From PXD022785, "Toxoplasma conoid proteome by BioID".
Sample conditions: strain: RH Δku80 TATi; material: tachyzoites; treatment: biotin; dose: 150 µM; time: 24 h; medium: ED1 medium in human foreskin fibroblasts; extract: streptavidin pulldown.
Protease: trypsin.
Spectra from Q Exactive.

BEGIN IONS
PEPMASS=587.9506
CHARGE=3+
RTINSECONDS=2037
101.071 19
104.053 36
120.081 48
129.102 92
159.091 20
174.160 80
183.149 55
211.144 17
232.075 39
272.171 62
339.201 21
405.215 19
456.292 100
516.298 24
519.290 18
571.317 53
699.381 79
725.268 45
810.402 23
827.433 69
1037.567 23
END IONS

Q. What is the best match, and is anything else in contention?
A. AC[Carbamidomethyl]FTNMPLQQDALPR (99%)

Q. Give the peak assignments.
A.
272.171	y2+
456.292	y4+
571.317	y5+
699.381	y6+
827.433	y7+
1037.567	y9+
519.290	y9++
232.075	b2+
725.268	b6+
810.402	y7-NH3+
405.215	y7-H2O++
183.149	int PL-CO
211.144	int PL
339.201	int PLQ
101.071	Imm-Q
104.053	Imm-M
120.081	Imm-F

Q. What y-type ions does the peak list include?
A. y2, y4, y5, y6, y7 and y9.

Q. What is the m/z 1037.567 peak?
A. The peak at m/z 1037.567 comes from y9+, that is, the last 9 residues (PLQQDALPR), charge 1+.

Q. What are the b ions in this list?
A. b2 and b6.